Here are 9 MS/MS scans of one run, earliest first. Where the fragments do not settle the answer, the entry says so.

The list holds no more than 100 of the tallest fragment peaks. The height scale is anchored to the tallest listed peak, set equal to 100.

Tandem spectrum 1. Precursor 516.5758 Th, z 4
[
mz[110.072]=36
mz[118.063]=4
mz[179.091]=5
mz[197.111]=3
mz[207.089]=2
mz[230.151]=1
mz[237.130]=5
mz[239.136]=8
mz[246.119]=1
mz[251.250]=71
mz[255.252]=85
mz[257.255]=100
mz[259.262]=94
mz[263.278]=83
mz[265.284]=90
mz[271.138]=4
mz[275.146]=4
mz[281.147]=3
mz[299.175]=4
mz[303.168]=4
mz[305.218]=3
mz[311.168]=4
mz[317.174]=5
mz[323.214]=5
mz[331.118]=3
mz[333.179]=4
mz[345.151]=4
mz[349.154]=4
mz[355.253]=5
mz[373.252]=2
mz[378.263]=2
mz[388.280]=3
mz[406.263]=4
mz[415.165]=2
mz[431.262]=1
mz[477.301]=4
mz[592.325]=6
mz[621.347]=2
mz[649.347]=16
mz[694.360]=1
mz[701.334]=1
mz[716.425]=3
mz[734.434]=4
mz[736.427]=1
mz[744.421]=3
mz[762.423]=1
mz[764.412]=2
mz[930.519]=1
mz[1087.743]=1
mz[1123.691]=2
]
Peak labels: 406.263 -> b1 | 477.301 -> b2 | 592.325 -> b3 | 649.347 -> b4 | 762.423 -> b5 | 930.519 -> b7 | 744.421 -> b5-H2O | 378.263 -> a1 | 734.434 -> a5 | 110.072 -> H immonium
Rank 1: (tmtpro)-TADGIVS(-h2o)HLK(tmtpro)K(tmtpro) (confidence 35%)
Observed mass: 2062.274 Da

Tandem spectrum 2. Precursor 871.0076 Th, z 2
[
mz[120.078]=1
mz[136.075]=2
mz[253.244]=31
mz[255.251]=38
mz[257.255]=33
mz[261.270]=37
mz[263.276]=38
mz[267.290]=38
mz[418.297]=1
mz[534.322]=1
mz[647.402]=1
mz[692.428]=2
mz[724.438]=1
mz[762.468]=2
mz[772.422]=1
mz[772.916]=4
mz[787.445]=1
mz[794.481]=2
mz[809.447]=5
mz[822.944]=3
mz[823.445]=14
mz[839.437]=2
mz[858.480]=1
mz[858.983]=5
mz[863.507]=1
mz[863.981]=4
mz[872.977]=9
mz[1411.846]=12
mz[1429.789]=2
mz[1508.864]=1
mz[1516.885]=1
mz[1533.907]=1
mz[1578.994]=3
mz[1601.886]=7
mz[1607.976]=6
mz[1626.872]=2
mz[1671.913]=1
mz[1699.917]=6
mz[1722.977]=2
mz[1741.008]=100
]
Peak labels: 762.468 -> y4 | 534.322 -> b3 | 647.402 -> b4 | 794.481 -> b5 | 1411.846 -> b9 | 1607.976 -> b11 | 1741.008 -> parent | 120.078 -> F immonium
Rank 1: (tmtpro)-AASIFGGAK(tmtpro)PVD (confidence 75%)
Observed mass: 1740.001 Da

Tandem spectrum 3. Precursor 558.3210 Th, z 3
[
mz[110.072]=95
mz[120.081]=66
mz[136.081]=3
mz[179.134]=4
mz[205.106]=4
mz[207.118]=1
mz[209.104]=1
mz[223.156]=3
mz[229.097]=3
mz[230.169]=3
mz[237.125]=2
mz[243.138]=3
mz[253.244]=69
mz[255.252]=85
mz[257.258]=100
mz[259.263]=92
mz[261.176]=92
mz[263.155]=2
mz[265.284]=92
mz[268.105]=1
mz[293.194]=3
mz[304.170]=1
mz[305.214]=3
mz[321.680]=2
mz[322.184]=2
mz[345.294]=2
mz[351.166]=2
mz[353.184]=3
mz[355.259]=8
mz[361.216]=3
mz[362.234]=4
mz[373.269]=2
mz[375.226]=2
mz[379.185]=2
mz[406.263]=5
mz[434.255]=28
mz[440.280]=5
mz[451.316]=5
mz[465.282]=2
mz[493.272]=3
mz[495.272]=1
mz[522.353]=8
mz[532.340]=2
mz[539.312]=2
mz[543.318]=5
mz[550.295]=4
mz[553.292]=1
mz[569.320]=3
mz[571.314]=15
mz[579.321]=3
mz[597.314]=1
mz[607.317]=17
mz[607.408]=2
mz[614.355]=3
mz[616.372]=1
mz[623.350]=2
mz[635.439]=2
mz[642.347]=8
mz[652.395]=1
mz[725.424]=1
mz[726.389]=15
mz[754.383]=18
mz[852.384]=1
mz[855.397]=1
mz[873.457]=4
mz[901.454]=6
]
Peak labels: 451.316 -> y1 | 522.353 -> y2 | 635.439 -> y3 | 362.234 -> b1 | 493.272 -> b2 | 550.295 -> b3 | 607.317 -> b4 | 754.383 -> b5 | 901.454 -> b6 | 465.282 -> a2 | 579.321 -> a4 | 726.389 -> a5 | 873.457 -> a6 | 322.184 -> internal-HIA | 110.072 -> H immonium | 120.081 -> F immonium | 305.214 -> cleaved tag
Rank 1: (tmtpro)-GMGGFFHIAK(tmtpro) (confidence 98%)
Mass error: -0.3 ppm
Species: Cricetulus griseus
Observed mass: 1671.941 Da
Peptide ends: one end was not made by the enzyme

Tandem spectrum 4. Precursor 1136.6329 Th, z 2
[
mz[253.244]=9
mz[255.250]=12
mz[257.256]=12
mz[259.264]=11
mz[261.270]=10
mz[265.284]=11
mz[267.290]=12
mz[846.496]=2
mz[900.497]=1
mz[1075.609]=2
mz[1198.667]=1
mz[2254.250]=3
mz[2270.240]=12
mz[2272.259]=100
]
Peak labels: 900.497 -> y5 | 846.496 -> b5 | 1075.609 -> b7 | 2272.259 -> parent
Rank 1: (tmtpro)-SNLQVTQPTVGMNFK(tmtpro) (confidence 60%)
Observed mass: 2271.251 Da

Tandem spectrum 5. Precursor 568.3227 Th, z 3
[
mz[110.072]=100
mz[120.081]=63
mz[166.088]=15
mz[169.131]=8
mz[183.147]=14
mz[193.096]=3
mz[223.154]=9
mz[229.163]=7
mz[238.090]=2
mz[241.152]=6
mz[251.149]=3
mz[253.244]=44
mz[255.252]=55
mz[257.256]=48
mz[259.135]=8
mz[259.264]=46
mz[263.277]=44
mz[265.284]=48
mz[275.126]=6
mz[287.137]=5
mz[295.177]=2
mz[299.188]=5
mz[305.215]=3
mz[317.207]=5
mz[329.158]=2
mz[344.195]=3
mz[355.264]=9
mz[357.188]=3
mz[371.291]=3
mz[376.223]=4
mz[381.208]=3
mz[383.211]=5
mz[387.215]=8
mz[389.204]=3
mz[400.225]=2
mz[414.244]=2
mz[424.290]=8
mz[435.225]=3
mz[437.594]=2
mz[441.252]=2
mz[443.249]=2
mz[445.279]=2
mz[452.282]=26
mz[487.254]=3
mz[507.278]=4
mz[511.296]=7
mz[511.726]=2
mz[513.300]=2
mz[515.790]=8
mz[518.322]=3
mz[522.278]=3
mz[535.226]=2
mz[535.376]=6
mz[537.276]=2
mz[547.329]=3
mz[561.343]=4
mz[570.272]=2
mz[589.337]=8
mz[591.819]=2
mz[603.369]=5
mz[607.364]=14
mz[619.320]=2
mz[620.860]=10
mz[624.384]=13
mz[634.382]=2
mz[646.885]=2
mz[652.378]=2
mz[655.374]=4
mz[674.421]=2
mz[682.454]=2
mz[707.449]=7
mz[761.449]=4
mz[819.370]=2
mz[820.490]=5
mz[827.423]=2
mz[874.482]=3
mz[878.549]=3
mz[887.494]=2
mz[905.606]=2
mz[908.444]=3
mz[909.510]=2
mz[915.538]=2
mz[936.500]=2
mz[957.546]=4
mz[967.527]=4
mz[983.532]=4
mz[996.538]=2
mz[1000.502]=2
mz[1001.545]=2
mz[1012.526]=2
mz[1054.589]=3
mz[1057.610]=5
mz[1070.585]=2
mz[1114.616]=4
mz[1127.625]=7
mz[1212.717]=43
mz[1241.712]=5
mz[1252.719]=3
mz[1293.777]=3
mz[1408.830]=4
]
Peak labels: 166.088 -> y1 | 1001.545 -> y9 | 1114.616 -> y10 | 452.282 -> b1 | 589.337 -> b2 | 295.177 -> b2^2+ | 874.482 -> b5 | 515.790 -> b6^2+ | 1127.625 -> b7 | 620.860 -> b8^2+ | 655.374 -> y6-H2O | 983.532 -> y9-H2O | 507.278 -> b6-NH3^2+ | 424.290 -> a1 | 561.343 -> a2 | 674.421 -> a3 | 329.158 -> internal-GDR | 110.072 -> H immonium | 120.081 -> F immonium | 305.215 -> cleaved tag
Rank 1: (tmtpro)-FHLGDRPIPVTF (confidence 55%)
Observed mass: 1701.946 Da

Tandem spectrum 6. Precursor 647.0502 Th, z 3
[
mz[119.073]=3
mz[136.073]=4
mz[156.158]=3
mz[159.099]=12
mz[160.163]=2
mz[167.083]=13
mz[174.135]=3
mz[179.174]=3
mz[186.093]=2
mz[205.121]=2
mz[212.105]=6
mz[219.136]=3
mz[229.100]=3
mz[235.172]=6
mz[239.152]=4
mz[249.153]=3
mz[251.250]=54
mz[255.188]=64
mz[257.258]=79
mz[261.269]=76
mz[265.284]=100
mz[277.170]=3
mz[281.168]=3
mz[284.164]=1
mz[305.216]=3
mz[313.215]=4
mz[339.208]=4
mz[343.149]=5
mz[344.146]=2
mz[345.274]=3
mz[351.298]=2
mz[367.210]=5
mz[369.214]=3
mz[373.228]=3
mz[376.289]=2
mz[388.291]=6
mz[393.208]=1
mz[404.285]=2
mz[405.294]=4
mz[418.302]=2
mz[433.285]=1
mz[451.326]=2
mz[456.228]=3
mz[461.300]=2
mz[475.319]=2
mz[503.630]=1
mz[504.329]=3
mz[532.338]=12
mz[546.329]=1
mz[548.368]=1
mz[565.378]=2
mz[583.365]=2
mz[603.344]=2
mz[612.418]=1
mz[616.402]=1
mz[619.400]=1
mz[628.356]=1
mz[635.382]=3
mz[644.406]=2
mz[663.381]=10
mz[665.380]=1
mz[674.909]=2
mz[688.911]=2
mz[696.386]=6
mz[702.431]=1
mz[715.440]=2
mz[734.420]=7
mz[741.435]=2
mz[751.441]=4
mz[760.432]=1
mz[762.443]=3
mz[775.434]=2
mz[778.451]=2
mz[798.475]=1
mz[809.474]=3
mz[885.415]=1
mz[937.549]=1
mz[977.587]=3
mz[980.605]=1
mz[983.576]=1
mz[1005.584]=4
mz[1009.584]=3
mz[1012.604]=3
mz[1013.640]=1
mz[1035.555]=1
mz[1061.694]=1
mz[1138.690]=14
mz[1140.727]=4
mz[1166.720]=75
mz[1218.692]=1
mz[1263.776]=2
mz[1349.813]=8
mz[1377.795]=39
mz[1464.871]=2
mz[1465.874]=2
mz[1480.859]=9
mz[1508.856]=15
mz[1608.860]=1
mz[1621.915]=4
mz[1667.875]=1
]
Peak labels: 205.121 -> y2 | 404.285 -> b1 | 475.319 -> b2 | 532.338 -> b3 | 663.381 -> b4 | 734.420 -> b5 | 1166.720 -> b6 | 1263.776 -> b7 | 1377.795 -> b8 | 1508.856 -> b9 | 1621.915 -> b10 | 376.289 -> a1 | 635.382 -> a4 | 1349.813 -> a8 | 1480.859 -> a9 | 456.228 -> internal-PNMI | 644.406 -> internal-K(tmtpro)PN | 715.440 -> internal-AK(tmtpro)PN | 305.216 -> cleaved tag
Rank 1: (tmtpro)-VAGMAK(tmtpro)PNMIISV (confidence 99%)
Mass error: -0.2 ppm
Species: Cricetulus griseus
Observed mass: 1938.129 Da
Peptide ends: one end was not made by the enzyme

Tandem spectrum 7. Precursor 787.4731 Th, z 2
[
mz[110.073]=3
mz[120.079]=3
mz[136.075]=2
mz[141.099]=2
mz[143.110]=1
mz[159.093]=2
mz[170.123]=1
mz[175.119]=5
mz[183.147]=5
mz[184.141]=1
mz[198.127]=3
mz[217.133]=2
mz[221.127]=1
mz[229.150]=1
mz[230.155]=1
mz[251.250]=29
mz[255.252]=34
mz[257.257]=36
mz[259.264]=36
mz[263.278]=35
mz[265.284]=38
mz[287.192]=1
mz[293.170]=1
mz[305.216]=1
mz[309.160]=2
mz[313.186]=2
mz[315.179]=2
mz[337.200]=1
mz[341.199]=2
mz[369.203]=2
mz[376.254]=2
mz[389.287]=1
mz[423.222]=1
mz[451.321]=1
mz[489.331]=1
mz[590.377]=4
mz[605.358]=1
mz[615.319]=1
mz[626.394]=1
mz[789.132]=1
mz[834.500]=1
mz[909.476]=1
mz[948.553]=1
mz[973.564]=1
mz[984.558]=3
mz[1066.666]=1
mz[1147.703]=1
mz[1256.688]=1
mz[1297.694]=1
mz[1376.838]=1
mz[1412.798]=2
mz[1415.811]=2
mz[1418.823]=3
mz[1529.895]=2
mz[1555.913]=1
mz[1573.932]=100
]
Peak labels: 175.119 -> y1 | 626.394 -> y6 | 984.558 -> y9 | 376.254 -> b1 | 489.331 -> b2 | 590.377 -> b3 | 834.500 -> b5 | 948.553 -> b6 | 1573.932 -> parent | 120.079 -> F immonium
Rank 1: (tmtpro)-ALTPFNPLAGLR (confidence 60%)
Observed mass: 1572.932 Da

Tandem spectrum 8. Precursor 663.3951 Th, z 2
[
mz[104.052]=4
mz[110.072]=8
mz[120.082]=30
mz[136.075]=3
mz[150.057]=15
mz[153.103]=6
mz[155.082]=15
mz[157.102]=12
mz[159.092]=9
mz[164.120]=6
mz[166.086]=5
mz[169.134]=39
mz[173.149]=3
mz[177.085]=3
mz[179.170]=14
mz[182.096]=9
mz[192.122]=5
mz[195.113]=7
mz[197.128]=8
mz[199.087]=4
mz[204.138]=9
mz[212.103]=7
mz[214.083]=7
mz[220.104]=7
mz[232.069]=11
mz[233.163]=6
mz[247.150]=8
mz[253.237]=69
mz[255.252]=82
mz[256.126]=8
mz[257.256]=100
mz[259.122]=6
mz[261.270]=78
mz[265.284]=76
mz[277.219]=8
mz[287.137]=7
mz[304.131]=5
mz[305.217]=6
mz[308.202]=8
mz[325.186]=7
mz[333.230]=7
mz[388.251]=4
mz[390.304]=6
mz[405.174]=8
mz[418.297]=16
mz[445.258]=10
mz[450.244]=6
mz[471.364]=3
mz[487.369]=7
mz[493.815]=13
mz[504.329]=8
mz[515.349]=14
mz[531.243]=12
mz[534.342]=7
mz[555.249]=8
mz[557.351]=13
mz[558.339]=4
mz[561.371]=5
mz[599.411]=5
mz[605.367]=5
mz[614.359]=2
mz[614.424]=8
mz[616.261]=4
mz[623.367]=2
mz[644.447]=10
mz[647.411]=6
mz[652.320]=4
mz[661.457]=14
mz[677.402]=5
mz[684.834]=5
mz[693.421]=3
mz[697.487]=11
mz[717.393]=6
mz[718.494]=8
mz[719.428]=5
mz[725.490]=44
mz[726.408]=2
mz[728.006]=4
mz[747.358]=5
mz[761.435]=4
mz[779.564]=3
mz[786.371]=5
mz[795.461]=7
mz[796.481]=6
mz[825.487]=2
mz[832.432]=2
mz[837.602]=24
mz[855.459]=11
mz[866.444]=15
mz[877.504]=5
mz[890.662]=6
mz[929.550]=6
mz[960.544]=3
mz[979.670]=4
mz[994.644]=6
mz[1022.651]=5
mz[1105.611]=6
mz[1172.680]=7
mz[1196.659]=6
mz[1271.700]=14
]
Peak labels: 150.057 -> y1 | 304.131 -> y3 | 405.174 -> y4 | 418.297 -> b1 | 515.349 -> b2 | 725.490 -> b4 | 1022.651 -> b7 | 390.304 -> a1 | 697.487 -> a4 | 104.052 -> M immonium
Rank 1: (tmtpro)-LPPLPVTPGM (confidence 50%)
Observed mass: 1324.776 Da

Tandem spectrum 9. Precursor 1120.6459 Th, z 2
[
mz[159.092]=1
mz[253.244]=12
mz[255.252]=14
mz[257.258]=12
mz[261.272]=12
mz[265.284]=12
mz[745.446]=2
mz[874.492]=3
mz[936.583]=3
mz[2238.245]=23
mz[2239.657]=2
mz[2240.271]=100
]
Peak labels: 936.583 -> y6 | 745.446 -> b5 | 874.492 -> b6 | 2240.271 -> parent | 159.092 -> W immonium
Rank 1: (tmtpro)-AGVNVEPFWPGLFAK(tmtpro) (confidence 60%)
Observed mass: 2239.277 Da

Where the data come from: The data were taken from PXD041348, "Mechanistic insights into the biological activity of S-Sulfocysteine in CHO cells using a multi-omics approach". Source species: Cricetulus griseus. Sample details: run type: fraction series; strain: CHO-K1 GS; material: cells; extract: tryptic peptides, high pH reversed-phase fraction; fraction: fraction 4. Digest: trypsin. Measured on timsTOF Pro.